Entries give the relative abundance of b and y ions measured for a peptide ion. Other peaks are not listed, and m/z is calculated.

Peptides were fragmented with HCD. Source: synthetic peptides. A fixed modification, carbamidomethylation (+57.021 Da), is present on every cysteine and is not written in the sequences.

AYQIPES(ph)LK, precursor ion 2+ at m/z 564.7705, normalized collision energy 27
147.1128  10.00 y1
235.1077  24.00 b2
260.1969  4.00 y2
327.1489  11.00 y5^2+
363.1663  71.00 b3
427.1952  3.00 y3
447.7202  5.00 y7^2+
476.2504  9.00 b4
529.2519  3.00 y8^2+
653.2906  100.00 y5
766.3746  37.01 y6

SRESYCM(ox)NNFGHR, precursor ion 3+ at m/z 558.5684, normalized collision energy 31
156.5926  7.00 y2^2+
175.1190  37.99 y1
185.1033  5.00 y3^2+
244.1404  5.00 b2
258.6375  10.00 y4^2+
312.1428  4.00 b5^2+
312.1779  18.99 y2
315.6590  4.00 y5^2+
369.1993  89.99 y3
372.6805  7.00 y6^2+
373.1830  8.00 b3
392.1581  17.00 b6^2+
446.1982  7.00 y7^2+
460.2150  30.00 b4
465.6758  3.00 b7^2+
516.2678  89.01 y4
522.6973  4.00 b8^2+
526.2134  31.01 y8^2+
579.7188  9.00 b9^2+
607.7451  2.00 y9^2+
623.2784  100.00 b5
630.3107  54.98 y5
653.2530  7.00 b10^2+
744.3536  52.98 y6
783.3090  50.98 b6
891.3890  12.00 y7
1044.3873  10.00 b8
1051.4197  2.00 y8
1158.4303  6.00 b9
1362.5201  2.00 b11

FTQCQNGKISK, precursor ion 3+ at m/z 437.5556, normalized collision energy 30
147.1128  45.46 y1
234.1448  100.00 y2
249.1234  39.40 b2
266.6763  6.06 y5^2+
323.6978  4.54 y6^2+
347.2289  48.49 y3
377.1819  3.03 b3
387.7271  3.03 y7^2+
467.7424  84.86 y8^2+
475.3239  6.06 y4
531.7717  36.35 y9^2+
532.3453  40.92 y5
582.2955  93.95 y10^2+
646.3882  48.49 y6
774.4468  24.24 y7
934.4775  66.65 y8

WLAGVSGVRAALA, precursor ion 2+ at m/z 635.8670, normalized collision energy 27
203.1390  7.06 y2
274.1761  1.18 y3
300.1707  50.59 b2
371.2078  15.30 b3
428.2292  5.88 b4
501.3144  4.71 y5
527.2977  22.35 b5
534.8011  9.41 b11^2+
591.3431  7.06 b12^2+
600.3828  2.35 y6
614.3297  3.53 b6
657.4042  15.30 y7
744.4363  51.76 y8
770.4196  2.35 b8
843.5047  8.23 y9
900.5261  32.93 y10
971.5632  100.00 y11
997.5578  2.35 b10
1068.5948  7.06 b11
1084.6473  8.23 y12

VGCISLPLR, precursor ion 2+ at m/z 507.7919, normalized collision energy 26
157.0972  5.00 b2
175.1190  3.00 y1
317.1278  42.99 b3
385.2558  28.00 y3
429.7469  23.00 y7^2+
458.2577  3.00 y8^2+
498.3398  15.00 y4
517.2439  2.00 b5
585.3719  100.00 y5
630.3279  2.00 b6
698.4559  47.00 y6
858.4866  12.00 y7
915.5081  29.00 y8

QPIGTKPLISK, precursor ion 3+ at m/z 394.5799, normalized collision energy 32
147.1128  37.01 y1
226.1186  1.00 b2
234.1448  73.00 y2
279.1865  46.00 y5^2+
343.2340  10.00 y6^2+
347.2289  46.00 y3
393.7578  3.00 y7^2+
422.2686  39.99 y8^2+
460.3130  26.00 y4
478.8106  9.00 y9^2+
518.3135  2.00 b10^2+
557.3657  100.00 y5
685.4607  9.00 y6
786.5084  2.00 y7
843.5298  8.00 y8

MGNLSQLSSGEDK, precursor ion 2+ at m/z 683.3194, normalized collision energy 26
147.1128  4.00 y1
189.0692  7.00 b2
262.1397  11.00 y2
303.1122  54.00 b3
416.1962  16.00 b4
448.2038  7.00 y4
475.7249  2.00 y9^2+
503.2282  6.00 b5
532.2669  2.00 y10^2+
535.2358  15.00 y5
589.2884  4.00 y11^2+
617.7991  3.00 y12^2+
622.2679  47.00 y6
631.2868  5.00 b6
735.3519  34.01 y7
744.3709  5.00 b7
863.4105  28.00 y8
950.4425  100.00 y9
1063.5266  18.01 y10
1104.4990  2.00 b11
1177.5696  8.00 y11
1219.5260  1.00 b12
1234.5909  12.00 y12

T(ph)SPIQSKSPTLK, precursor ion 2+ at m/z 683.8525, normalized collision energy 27
147.1128  13.00 y1
260.1969  4.00 y2
361.2445  1.00 y3
444.7611  5.00 y8^2+
458.2973  6.00 y4
545.3293  14.00 y5
549.8295  100.00 y10^2+
593.3455  37.99 y11^2+
673.4243  7.00 y6
760.4564  18.01 y7
888.5149  17.00 y8
1001.5990  21.00 y9
1098.6517  10.00 y10
1185.6837  5.00 y11

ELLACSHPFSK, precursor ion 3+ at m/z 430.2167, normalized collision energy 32
147.1128  18.01 y1
234.1448  29.00 y2
239.6366  3.00 y4^2+
243.1339  10.00 b2
308.1661  7.00 y5^2+
351.6821  5.00 y6^2+
381.2133  11.00 y3
431.6974  50.98 y7^2+
467.2160  60.99 y8^2+
478.2660  100.00 y4
523.7581  12.00 y9^2+
615.3250  12.00 y5
702.3569  40.99 y6
862.3876  26.00 y7
933.4247  17.00 y8

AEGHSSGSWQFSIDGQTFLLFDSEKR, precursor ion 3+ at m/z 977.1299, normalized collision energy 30
175.1190  34.20 y1
303.2139  21.06 y2
391.1956  2.63 y6^2+
395.1674  21.06 b4
447.7376  2.63 y7^2+
450.1858  5.26 b9^2+
482.1994  13.16 b5
504.2797  10.53 y8^2+
514.2150  26.32 b10^2+
519.2885  47.36 y4
569.2314  2.63 b6
577.8138  7.89 y9^2+
587.7493  15.78 b11^2+
626.2529  7.89 b7
628.3377  13.16 y10^2+
631.2653  5.26 b12^2+
634.3155  36.84 y5
713.2849  21.06 b8
720.8777  21.06 y12^2+
778.3912  15.78 y13^2+
781.3839  100.00 y6
878.4492  10.53 y15^2+
888.3846  5.26 b17^2+
894.4680  78.96 y7
899.3642  23.68 b9
951.9835  5.26 y16^2+
1007.5520  65.77 y8
1027.4229  44.73 b10
1109.0524  5.26 y18^2+
1154.6205  47.36 y9
1174.4912  23.68 b11
1224.5951  13.16 y21^2+
1255.6681  50.00 y10
1261.5232  15.78 b12
1268.1112  10.53 y22^2+
1383.7267  5.26 y11
1440.7482  18.42 y12
1489.6343  5.26 b14
1555.7751  21.06 y13

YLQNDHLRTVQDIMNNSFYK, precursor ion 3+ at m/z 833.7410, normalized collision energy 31
147.1128  54.15 y1
277.1547  54.15 b2
310.1761  79.15 y2
405.2133  20.84 b3
457.2445  29.17 y3
519.2562  4.17 b4
520.7672  8.33 b8^2+
544.2766  20.84 y4
571.2911  33.33 b9^2+
620.8253  29.17 b10^2+
658.3195  16.66 y5
684.8546  20.84 b11^2+
730.3480  8.33 y12^2+
742.3680  100.00 b12^2+
771.3420  8.33 b6
772.3624  41.67 y6
798.9101  29.17 b13^2+
808.3985  50.00 y13^2+
864.4303  25.00 b14^2+
864.9406  58.35 y14^2+
884.4261  25.00 b7
903.4029  62.50 y7
921.4518  25.00 b15^2+
933.4700  62.50 y15^2+
978.4733  20.84 b16^2+
990.9835  37.50 y16^2+
1016.4870  41.67 y8
1021.9893  25.00 b17^2+
1048.0049  79.15 y17^2+
1095.5234  20.84 b18^2+
1112.0342  83.35 y18^2+
1131.5139  83.35 y9
1168.5763  8.33 y19^2+
1259.5725  25.00 y10

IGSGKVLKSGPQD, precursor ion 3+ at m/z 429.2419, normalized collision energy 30
134.0448  27.00 y1
171.1128  22.00 b2
222.1343  1.00 b5^2+
258.1448  2.00 b3
262.1034  5.00 y2
359.1561  15.00 y3
416.1776  6.00 y4
443.2613  6.00 b5
464.2847  3.00 b10^2+
486.2797  6.00 y9^2+
503.2096  10.00 y5
512.8111  2.00 b11^2+
514.7904  7.00 y10^2+
542.3297  27.00 b6
558.3064  13.00 y11^2+
586.8171  100.00 y12^2+
631.3046  24.00 y6
655.4138  4.00 b7
744.3887  39.99 y7
843.4570  32.01 y8